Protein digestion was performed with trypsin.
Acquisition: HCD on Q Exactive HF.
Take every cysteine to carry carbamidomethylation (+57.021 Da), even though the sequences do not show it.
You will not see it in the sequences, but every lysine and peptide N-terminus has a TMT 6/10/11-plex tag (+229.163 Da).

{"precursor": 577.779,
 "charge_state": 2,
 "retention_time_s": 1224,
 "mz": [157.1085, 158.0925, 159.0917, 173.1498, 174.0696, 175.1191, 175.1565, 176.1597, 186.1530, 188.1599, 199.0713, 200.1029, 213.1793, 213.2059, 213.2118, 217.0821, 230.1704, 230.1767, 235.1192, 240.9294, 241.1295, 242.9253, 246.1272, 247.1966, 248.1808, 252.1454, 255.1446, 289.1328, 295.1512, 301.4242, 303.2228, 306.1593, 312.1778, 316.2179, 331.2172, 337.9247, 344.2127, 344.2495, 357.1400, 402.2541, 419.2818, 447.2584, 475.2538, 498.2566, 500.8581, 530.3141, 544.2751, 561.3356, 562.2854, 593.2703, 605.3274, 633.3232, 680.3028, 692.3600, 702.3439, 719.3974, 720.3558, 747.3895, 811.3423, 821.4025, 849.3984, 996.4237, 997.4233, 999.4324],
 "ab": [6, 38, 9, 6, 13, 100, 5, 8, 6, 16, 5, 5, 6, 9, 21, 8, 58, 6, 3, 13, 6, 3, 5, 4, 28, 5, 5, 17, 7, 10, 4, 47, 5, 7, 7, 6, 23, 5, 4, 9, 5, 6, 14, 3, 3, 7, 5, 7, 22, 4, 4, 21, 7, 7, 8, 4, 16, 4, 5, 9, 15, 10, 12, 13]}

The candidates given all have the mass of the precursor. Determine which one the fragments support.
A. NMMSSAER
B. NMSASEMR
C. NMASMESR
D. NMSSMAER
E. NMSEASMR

B, namely NMSASEMR.

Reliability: high
Labelled peaks: y1 (175.1191) | y2 (306.1593) | y5 (593.2703) | y6 (680.3028) | y7 (811.3423) | b1 (344.2127) | b2 (475.2538) | b3 (562.2854) | b4 (633.3232) | b5 (720.3558) | b6 (849.3984) | y1-H2O (157.1085) | y1-NH3 (158.0925) | y2-NH3 (289.1328) | b3-H2O (544.2751) | b5-H2O (702.3439) | a1 (316.2179) | a2 (447.2584) | a4 (605.3274) | a5 (692.3600) | a6 (821.4025) | int SE-H2O (199.0713) | int SE (217.0821) | intact tag (230.1704)